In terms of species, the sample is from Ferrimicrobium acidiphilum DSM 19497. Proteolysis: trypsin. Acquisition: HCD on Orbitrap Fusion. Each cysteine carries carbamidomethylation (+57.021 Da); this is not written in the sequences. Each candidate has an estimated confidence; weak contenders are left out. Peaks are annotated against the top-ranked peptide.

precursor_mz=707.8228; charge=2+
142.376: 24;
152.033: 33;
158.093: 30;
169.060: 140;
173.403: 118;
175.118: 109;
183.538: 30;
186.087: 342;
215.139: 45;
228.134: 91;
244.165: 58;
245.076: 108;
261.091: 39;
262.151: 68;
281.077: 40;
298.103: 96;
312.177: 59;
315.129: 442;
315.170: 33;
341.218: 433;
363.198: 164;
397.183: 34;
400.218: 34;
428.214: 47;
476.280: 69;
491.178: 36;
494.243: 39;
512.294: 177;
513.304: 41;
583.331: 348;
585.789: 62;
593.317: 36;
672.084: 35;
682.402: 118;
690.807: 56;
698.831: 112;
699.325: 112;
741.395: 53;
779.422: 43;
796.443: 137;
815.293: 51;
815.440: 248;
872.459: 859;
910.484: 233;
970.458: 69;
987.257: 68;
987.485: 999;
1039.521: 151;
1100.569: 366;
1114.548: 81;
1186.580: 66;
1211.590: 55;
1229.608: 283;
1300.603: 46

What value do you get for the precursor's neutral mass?
1413.631 Da, where the mass equals 2 times (m/z − 1.00728).

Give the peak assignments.
158.093 [y(1)-NH3+], 175.118 [y(1)+], 245.076 [b(2)+], 312.177 [y(2)+], 512.294 [y(4)+], 583.331 [y(5)+], 585.789 [y(10)++], 682.402 [y(6)+], 779.422 [y(7)-NH3+], 796.443 [y(7)+], 815.293 [b(7)-NH3+], 910.484 [y(8)+], 1039.521 [y(9)+]

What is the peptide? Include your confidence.
EDMENNVASLHR
P(correct): 0.99
Other contenders: none found

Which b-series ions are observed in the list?
b2.

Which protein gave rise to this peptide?
ATP-dependent Clp protease adapter protein ClpS (clpS, A0A0D8FTN3), residues 74 to 85.

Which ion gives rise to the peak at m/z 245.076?
m/z 245.076 is assigned as b(2)+, that is, the first 2 residues (ED), charge 1+.